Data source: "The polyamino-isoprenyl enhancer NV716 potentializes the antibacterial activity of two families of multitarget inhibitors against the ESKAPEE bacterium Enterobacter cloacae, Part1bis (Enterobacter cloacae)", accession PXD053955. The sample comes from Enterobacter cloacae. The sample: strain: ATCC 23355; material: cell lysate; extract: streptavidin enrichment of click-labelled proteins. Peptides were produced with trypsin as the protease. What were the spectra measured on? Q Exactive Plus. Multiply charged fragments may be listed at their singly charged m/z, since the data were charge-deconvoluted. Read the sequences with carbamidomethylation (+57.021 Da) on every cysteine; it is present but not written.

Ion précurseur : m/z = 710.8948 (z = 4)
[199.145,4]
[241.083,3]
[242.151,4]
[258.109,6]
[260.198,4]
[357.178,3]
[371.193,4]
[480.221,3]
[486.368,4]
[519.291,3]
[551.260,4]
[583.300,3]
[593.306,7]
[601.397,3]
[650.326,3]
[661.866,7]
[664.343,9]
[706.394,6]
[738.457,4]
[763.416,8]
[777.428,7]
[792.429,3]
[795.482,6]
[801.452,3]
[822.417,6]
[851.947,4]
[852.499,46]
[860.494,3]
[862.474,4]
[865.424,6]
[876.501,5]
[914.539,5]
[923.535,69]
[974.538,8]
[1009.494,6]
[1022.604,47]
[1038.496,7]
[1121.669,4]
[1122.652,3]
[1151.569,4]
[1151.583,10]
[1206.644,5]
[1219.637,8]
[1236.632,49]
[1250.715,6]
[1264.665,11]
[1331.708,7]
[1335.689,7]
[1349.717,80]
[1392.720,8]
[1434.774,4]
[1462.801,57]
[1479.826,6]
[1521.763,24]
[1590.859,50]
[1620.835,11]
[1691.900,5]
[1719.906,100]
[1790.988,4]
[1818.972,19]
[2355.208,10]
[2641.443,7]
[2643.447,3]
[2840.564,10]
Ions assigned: 260.20: y2, 486.37: y4, 601.40: y5, 738.46: y6, 795.48: y7, 852.50: y8, 923.54: y9, 1022.60: y10, 1121.67: y11, 1250.72: y12, 199.15: b2, 792.43: b6, 583.30: b9^2, 1236.63: b10, 1349.72: b11, 1462.80: b12, 1590.86: b13, 1719.91: b14, 1818.97: b15, 2355.21: b21, 1331.71: b11-H2O, 851.95: b14-NH3^2, 1691.90: a14, 1790.99: a15, 706.39: p-H2O^4, 2840.56: p, 242.15: internal IQ, 258.11: internal QE, 357.18: internal QEV, 371.19: internal IQE
Plausible peptides:
1. VVWHNRPFEAIIQEVVAGGHDLLLK | 99%
Formula: C132H206N36O34; Theoretical neutral mass: 2839.5497 Da; Error: +0.1 ppm; Bonds covered: 16 of 24; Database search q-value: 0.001; Precursor neutral mass: 2839.550 Da